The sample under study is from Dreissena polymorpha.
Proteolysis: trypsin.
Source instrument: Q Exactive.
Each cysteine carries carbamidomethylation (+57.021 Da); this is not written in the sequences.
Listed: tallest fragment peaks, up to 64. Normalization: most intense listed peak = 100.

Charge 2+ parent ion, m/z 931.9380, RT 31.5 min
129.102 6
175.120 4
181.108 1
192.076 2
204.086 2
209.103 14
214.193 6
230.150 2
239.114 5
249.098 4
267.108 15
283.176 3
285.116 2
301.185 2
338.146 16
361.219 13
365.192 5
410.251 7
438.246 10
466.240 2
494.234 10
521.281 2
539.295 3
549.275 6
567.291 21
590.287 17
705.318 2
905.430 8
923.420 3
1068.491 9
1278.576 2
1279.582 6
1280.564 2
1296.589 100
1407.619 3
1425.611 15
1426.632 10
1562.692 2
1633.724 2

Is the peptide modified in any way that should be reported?
No modification to report.

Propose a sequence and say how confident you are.
TKAHEPMYSIDNDVSR
Confidence: 0.99

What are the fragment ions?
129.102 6 n/a
175.120 4 y1
181.108 1 int(AH-CO)
192.076 2 n/a
204.086 2 n/a
209.103 14 int(AH)
214.193 6 n/a
230.150 2 b2
239.114 5 int(HE-CO)
249.098 4 int(HE-H2O)
267.108 15 int(HE)
283.176 3 b3-H2O
285.116 2 n/a
301.185 2 b3
338.146 16 int(AHE)
361.219 13 y3
365.192 5 n/a
410.251 7 a4
438.246 10 b4
466.240 2 int(KAHE)
494.234 10 n/a
521.281 2 n/a
539.295 3 a5
549.275 6 b5-H2O
567.291 21 b5
590.287 17 y5
705.318 2 y6
905.430 8 y8
923.420 3 p-NH3++
1068.491 9 y9
1278.576 2 y11-H2O
1279.582 6 y11-NH3
1280.564 2 n/a
1296.589 100 y11
1407.619 3 y12-H2O
1425.611 15 y12
1426.632 10 n/a
1562.692 2 y13
1633.724 2 y14

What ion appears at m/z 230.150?
For m/z 230.150, the assignment is b2: the first 2 residues (TK), charge 1+.

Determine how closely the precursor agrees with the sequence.
Theory gives m/z 931.9387; the error is then -0.8 ppm.

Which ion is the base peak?
At m/z 1296.589: y11, corresponding to the last 11 residues (PMYSIDNDVSR), charge 1+.